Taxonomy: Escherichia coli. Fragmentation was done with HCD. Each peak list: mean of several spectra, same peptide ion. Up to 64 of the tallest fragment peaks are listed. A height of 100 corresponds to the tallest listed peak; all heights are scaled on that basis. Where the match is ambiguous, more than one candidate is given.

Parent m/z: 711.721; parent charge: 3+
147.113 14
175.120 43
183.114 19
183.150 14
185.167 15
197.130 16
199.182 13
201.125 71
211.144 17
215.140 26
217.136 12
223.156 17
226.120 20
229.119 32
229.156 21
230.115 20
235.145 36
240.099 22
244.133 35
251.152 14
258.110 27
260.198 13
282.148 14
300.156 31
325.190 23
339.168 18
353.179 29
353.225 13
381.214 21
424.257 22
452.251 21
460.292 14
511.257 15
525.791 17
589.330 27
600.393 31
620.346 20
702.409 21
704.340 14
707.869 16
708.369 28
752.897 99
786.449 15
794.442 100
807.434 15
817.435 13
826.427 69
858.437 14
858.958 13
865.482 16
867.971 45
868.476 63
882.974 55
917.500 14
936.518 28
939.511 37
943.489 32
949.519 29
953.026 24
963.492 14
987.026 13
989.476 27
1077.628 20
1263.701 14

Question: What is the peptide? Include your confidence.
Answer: EVAVFPAGVADKYWPTVKR
Certainty: 0.99

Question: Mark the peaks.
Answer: 175.120 [y1], 600.393 [y5], 786.449 [y6], 949.519 [y7], 1077.628 [y8], 1263.701 [y10], 794.442 [y14++], 867.971 [y15++], 917.500 [y16++], 953.026 [y17++], 229.119 [b2], 300.156 [b3], 858.958 [y15-H2O++], 282.148 [b3-H2O], 381.214 [b4-H2O], 201.125 [a2], 226.120 [PAG internal], 325.190 [PAGV internal], 511.257 [PAGVAD internal], 868.476 [y15++ M+1]

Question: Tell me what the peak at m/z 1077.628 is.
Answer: m/z: 1077.628 | Ion: y8 | Description: the last 8 residues (KYWPTVKR), charge 1+